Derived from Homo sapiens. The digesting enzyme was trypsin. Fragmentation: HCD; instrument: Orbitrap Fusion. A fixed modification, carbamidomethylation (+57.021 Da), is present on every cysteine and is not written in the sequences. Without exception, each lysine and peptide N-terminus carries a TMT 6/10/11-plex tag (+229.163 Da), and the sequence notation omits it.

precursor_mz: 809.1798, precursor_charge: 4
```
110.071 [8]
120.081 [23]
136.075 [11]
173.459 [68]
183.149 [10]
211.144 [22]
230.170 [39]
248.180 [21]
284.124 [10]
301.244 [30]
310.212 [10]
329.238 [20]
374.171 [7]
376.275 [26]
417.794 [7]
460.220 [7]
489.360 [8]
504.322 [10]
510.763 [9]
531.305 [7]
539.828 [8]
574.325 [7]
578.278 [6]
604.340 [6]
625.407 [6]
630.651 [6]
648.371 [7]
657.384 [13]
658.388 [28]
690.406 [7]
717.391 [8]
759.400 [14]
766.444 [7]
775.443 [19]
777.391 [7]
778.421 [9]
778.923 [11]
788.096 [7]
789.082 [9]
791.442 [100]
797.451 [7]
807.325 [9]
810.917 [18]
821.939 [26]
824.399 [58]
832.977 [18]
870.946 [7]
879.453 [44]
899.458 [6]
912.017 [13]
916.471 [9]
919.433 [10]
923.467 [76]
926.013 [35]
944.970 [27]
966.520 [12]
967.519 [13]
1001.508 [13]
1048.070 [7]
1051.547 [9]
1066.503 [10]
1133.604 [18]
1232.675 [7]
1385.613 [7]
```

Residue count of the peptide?
Its length is 22 residues.

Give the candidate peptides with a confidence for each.
TYNTDVPLVLMN[+0.9840]SFNTDEDTKK
Confidence: 95%
Runners-up: none found

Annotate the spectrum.
y1 = 376.275, y3 2+ = 417.794, y5 2+ = 539.828, y9 2+ = 778.421, y10 2+ = 821.939, y11 2+ = 879.453, y12 2+ = 944.970, y13 2+ = 1001.508, b5 = 824.399, b6 = 923.467, b8 = 1133.604, b9 = 1232.675, y11-NH3 2+ = 870.946, internal-VPL = 310.212, imm(F) = 120.081, imm(Y) = 136.075, whole tag = 230.170, y9 2+ 13C = 778.923

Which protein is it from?
UTP--glucose-1-phosphate uridylyltransferase (UGP2, Q16851), residues 152 to 173.

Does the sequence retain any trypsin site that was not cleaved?
1 left uncut: after K21.

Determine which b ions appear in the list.
b5, b6, b8 and b9.

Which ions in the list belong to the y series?
y1, y3, y5, y9, y10, y11, y12 and y13.